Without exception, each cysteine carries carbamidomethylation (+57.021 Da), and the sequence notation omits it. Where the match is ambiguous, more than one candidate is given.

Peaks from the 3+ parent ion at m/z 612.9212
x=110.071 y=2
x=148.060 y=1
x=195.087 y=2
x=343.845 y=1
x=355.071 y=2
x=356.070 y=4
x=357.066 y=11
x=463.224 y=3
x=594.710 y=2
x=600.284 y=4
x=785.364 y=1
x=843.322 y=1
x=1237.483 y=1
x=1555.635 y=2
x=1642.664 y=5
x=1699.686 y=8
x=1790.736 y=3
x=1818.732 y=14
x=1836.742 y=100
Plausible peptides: no reliable match
Measured neutral mass: 1835.742 Da

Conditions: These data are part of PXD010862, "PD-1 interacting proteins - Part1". The sample material stems from Mus musculus. Sample details: material: CD4+ effector T cells; extract: Strep-Tactin affinity purification of PD-1 complexes. The protein sample was treated with trypsin for digestion. Instrument | Orbitrap Fusion Lumos. Fragments with a clear isotope pattern were recalculated as singly charged ions.